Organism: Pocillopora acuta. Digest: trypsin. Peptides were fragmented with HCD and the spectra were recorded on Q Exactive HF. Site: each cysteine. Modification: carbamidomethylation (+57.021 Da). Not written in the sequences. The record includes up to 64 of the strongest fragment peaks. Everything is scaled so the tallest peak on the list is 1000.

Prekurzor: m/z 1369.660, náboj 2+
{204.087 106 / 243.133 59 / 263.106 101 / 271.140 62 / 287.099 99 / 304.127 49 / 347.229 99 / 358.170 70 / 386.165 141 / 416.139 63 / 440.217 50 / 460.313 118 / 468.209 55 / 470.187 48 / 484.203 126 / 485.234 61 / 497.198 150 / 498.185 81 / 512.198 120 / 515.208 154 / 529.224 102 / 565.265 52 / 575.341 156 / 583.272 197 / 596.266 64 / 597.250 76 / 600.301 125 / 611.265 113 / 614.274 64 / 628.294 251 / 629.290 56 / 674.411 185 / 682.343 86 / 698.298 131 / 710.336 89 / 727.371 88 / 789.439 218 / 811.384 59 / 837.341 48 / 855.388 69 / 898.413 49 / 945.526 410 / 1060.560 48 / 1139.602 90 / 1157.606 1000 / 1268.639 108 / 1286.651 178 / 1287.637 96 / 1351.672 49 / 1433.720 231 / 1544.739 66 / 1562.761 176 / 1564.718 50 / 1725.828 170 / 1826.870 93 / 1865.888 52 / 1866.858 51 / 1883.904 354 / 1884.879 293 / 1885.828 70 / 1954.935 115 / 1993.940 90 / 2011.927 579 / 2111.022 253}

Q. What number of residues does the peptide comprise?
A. The peptide has 26 residues.

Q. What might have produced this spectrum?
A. {"IEDGNVVGAGTYEFEPDGVDVDLSLK": "high, 99%"}

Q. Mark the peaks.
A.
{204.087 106 unknown / 243.133 59 b2 / 263.106 101 unknown / 271.140 62 int GNV / 287.099 99 int DGN / 304.127 49 unknown / 347.229 99 y3 / 358.170 70 unknown / 386.165 141 int DGNV / 416.139 63 int EDGN / 440.217 50 unknown / 460.313 118 y4 / 468.209 55 unknown / 470.187 48 unknown / 484.203 126 int PDGVD / 485.234 61 unknown / 497.198 150 unknown / 498.185 81 unknown / 512.198 120 b5-NH3 / 515.208 154 unknown / 529.224 102 b5 / 565.265 52 unknown / 575.341 156 y5 / 583.272 197 int PDGVDV / 596.266 64 unknown / 597.250 76 unknown / 600.301 125 a6 / 611.265 113 b6-NH3 / 614.274 64 unknown / 628.294 251 b6 / 629.290 56 unknown / 674.411 185 y6 / 682.343 86 unknown / 698.298 131 unknown / 710.336 89 b7-NH3 / 727.371 88 b7 / 789.439 218 y7 / 811.384 59 unknown / 837.341 48 unknown / 855.388 69 unknown / 898.413 49 unknown / 945.526 410 y9 / 1060.560 48 y10 / 1139.602 90 y11-H2O / 1157.606 1000 y11 / 1268.639 108 y12-H2O / 1286.651 178 y12 / 1287.637 96 unknown / 1351.672 49 unknown / 1433.720 231 y13 / 1544.739 66 y14-H2O / 1562.761 176 y14 / 1564.718 50 unknown / 1725.828 170 y15 / 1826.870 93 y16 / 1865.888 52 y17-H2O / 1866.858 51 y17-NH3 / 1883.904 354 y17 / 1884.879 293 unknown / 1885.828 70 unknown / 1954.935 115 y18 / 1993.940 90 y19-H2O / 2011.927 579 unknown / 2111.022 253 y20}

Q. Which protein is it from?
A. SCP domain-containing protein (pdam_00009139, A0A3M6U8B0, Pocillopora damicornis), residues 64 to 89; number of other genes with the same peptide: 1.

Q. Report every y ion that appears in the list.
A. y3, y4, y5, y6, y7, y9, y10, y11, y12, y13, y14, y15, y16, y17, y18 and y20.

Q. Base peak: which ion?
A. m/z 1157.606 is due to y11, that is, the last 11 residues (PDGVDVDLSLK), charge 1+.

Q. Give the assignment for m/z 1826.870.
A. The ion y16 accounts for m/z 1826.870: the last 16 residues (TYEFEPDGVDVDLSLK), charge 1+.